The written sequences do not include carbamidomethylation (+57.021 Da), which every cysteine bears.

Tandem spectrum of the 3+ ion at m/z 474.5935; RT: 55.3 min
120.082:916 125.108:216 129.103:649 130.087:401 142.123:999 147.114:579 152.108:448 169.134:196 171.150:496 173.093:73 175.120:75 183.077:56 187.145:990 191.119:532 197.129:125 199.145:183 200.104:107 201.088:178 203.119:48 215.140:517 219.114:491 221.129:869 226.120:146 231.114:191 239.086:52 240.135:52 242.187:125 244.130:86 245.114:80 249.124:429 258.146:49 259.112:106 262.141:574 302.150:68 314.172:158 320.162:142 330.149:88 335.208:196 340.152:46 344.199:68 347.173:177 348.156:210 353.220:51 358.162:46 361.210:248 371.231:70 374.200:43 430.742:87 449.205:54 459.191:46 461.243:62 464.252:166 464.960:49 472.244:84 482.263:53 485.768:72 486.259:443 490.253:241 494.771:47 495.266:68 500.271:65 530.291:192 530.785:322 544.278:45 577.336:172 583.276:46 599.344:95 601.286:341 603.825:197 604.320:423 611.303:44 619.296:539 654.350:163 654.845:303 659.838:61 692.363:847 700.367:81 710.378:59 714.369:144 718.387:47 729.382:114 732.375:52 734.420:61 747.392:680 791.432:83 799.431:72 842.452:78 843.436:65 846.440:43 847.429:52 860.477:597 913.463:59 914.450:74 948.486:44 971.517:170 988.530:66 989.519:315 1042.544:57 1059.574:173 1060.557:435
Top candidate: LTFAQLKEEVDK at M+1 (very likely, 85%); LTFAQ[+0.9840]LKEEVDK (long shot, 5%)
Either deamidation, or the instrument picked a heavier isotope.
Modifications: none
Monoisotopic mass: 1419.7609 Da
Share of listed intensity explained: 62%
Cleavages seen: 11 of 11
From protein: Medium-chain acyl-CoA ligase ACSF2, mitochondrial (ACSF2, Q96CM8)
Protein positions: 100-111
Protein's organism: Homo sapiens
Neutral mass: 1420.759 Da (M+1 peak)
Stretches of unproven order: none
Assignments for the leading candidate:
m/z 147.114: y1
m/z 262.141: y2
m/z 361.210: y3
m/z 490.253: y4
m/z 619.296: y5
m/z 747.392: y6
m/z 374.200: y6(2+)
m/z 860.477: y7
m/z 430.742: y7(2+)
m/z 988.530: y8
m/z 494.771: y8(2+)
m/z 1059.574: y9
m/z 530.291: y9(2+)
m/z 603.825: y10(2+)
m/z 654.350: y11(2+)
m/z 215.140: b2
m/z 530.785: b9(2+)
m/z 129.103: y1-18
m/z 130.087: y1-17
m/z 244.130: y2-18
m/z 245.114: y2-17
m/z 472.244: y4-18
m/z 601.286: y5-18
m/z 729.382: y6-18
m/z 971.517: y8-17
m/z 485.768: y8-18(2+)
m/z 486.259: y8-17(2+)
m/z 197.129: b2-18
m/z 344.199: b3-18
m/z 544.278: b5-17
m/z 187.145: a2
m/z 191.119: internal-FA-28
m/z 200.104: internal-AQ
m/z 219.114: internal-FA
m/z 221.129: internal-TF-28
m/z 231.114: internal-TF-18
m/z 240.135: internal-KE-18
m/z 242.187: internal-LK
m/z 249.124: internal-TF
m/z 258.146: internal-KE
m/z 302.150: internal-TFA-18
m/z 320.162: internal-TFA
m/z 340.152: internal-EEV-18
m/z 347.173: internal-FAQ
m/z 353.220: internal-LKE-18
m/z 358.162: internal-EEV
m/z 371.231: internal-LKE
m/z 500.271: internal-LKEE
m/z 120.082: imm(F)

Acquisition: The sample derives from Homo sapiens. Cleaved with trypsin. Fragment ions were generated by HCD.